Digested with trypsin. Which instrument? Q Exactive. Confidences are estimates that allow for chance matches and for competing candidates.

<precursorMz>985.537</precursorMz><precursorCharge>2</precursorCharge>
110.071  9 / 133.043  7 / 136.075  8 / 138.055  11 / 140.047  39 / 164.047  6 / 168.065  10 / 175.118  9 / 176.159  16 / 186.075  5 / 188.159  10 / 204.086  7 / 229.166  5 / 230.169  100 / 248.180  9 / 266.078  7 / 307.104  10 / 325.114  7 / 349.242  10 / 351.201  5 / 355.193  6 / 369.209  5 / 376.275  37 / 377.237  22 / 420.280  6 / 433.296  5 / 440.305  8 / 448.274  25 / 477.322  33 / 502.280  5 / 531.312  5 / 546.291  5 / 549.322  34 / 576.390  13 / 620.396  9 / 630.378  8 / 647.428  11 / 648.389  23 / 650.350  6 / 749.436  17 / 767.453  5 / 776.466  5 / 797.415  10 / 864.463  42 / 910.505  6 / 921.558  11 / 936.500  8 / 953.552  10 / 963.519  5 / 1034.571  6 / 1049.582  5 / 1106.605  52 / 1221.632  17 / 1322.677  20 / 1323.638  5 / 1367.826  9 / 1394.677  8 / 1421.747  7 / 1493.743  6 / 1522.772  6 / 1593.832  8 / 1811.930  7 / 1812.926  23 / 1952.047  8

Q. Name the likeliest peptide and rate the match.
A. (tmt)-FATVTDGLC(cam)EAVTK(tmt)
Probability: 99%

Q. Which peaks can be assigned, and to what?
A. 133.043 [immonium C(cam)], 230.169 [intact tag], 349.242 [a1], 376.275 [y1], 377.237 [b1], 420.280 [a2], 448.274 [b2], 477.322 [y2], 531.312 [b3-H2O], 549.322 [b3], 576.390 [y3], 620.396 [a4], 630.378 [b4-H2O], 647.428 [y4], 648.389 [b4], 749.436 [b5], 776.466 [y5], 797.415 [y13++], 864.463 [b6], 936.500 [y6], 1034.571 [b8], 1049.582 [y7], 1106.605 [y8], 1221.632 [y9], 1322.677 [y10], 1323.638 [b10], 1394.677 [b11], 1421.747 [y11], 1493.743 [b12], 1593.832 [y13]

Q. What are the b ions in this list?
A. b1, b2, b3, b4, b5, b6, b8, b10, b11 and b12.

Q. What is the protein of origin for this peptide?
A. Uncharacterized protein (NEMVEDRAFT_v1g212, A7SBZ1), residues 577 to 590.

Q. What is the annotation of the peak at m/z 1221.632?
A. The peak at m/z 1221.632 is y9: the last 9 residues (DGLCEAVTK), charge 1+.